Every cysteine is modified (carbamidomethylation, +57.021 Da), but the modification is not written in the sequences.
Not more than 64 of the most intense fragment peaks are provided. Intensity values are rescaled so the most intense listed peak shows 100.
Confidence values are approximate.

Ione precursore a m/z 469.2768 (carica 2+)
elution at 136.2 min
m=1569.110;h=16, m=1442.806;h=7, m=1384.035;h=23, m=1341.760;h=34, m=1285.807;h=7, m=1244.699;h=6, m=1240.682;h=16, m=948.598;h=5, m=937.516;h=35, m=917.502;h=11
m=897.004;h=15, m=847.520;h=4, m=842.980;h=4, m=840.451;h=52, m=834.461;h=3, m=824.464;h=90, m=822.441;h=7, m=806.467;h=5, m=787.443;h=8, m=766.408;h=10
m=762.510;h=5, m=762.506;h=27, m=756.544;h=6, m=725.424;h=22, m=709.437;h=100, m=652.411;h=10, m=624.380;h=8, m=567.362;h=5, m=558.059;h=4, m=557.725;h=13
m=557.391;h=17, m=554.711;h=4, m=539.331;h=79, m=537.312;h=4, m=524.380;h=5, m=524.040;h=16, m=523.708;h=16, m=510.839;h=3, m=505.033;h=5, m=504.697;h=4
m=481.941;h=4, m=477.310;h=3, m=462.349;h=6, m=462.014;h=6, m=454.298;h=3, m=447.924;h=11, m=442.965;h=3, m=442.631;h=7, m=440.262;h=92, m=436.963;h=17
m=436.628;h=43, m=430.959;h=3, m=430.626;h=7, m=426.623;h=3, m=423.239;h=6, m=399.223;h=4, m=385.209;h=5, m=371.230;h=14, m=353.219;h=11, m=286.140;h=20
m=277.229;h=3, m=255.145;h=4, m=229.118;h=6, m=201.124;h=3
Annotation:
| m/z | ion |
|---|---|
| 440.262 | y4 |
| 539.331 | y5 |
| 652.411 | y6 |
| 709.437 | y7 |
| 824.464 | y8 |
| 229.118 | b2 |
| 286.140 | b3 |
| 399.223 | b4 |
| 255.145 | y2-NH3 |
| 423.239 | y4-NH3 |
| 201.124 | a2 |
| 371.230 | a4 |
| 385.209 | int. DGIV |
Call: LDGIVPAPR - 99%
Modified residues: none
Precursor error: -0.2 ppm
Bond coverage: 5 of 8
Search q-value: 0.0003
Order taken from the database: P6-R9

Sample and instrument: Origin (species): Physcomitrium patens. Protease for the digest: trypsin. Instrument | LTQ Orbitrap Velos.